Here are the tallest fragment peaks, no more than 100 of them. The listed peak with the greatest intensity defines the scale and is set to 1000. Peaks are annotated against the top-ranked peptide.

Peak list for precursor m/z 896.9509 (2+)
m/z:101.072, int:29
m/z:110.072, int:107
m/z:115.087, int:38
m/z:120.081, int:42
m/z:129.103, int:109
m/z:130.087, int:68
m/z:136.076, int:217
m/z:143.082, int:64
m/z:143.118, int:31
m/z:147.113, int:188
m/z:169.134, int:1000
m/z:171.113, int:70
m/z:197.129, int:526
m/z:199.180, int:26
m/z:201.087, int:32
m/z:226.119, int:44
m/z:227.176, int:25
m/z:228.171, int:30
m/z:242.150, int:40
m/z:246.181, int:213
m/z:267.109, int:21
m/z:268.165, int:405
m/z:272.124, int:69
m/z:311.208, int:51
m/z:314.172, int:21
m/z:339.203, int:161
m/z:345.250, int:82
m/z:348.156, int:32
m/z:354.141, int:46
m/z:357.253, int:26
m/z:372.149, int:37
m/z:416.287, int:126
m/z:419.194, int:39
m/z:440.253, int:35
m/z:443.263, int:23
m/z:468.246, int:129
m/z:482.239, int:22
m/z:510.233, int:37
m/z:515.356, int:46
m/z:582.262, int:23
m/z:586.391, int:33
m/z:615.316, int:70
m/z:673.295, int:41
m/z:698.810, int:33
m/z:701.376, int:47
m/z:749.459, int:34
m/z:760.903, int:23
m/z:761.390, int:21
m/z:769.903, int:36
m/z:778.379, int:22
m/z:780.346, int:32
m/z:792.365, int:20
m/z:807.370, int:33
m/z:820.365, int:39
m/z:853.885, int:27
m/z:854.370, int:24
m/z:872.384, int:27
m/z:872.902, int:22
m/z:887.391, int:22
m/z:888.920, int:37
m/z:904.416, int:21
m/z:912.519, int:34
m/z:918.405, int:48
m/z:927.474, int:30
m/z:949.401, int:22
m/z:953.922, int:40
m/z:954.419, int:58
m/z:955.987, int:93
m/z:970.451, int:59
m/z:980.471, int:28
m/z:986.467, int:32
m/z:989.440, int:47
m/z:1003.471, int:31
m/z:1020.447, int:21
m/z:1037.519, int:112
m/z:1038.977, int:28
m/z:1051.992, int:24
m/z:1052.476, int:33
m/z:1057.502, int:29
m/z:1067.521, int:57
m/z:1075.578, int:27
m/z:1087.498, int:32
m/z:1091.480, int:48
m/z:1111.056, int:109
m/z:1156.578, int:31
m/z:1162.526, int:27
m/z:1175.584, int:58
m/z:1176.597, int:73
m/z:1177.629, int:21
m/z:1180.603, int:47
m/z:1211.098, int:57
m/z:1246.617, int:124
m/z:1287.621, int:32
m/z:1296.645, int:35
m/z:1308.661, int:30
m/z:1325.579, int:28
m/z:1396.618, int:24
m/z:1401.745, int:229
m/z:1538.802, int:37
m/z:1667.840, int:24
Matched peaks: 147.113 = y1 +K, 246.181 = y2 +V, 1067.521 = y9, 1180.603 = y10 +L, 1308.661 = y11 +Q, 372.149 = b3 +ENQ, 129.103 = y1-H2O, 130.087 = y1-NH3, 228.171 = y2-H2O, 482.239 = y8-NH3++, 354.141 = b3-H2O, 101.072 = Q immonium, 120.081 = F immonium
Sequences that fit:
  ENQLQLSCFINQEVK [probable]
Monoisotopic mass: 1791.8825 Da; Error: +2.6 ppm; Bonds covered: 6 of 14; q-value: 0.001

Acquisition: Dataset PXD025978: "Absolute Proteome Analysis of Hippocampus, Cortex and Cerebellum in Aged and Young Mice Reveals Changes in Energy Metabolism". The analysed material came from Mus musculus. The sample: strain: C57BL/10J; extract: SDS lysate, MED FASP LysC and trypsin digest. Digestion was done with trypsin. These are HCD spectra acquired on Q Exactive HF.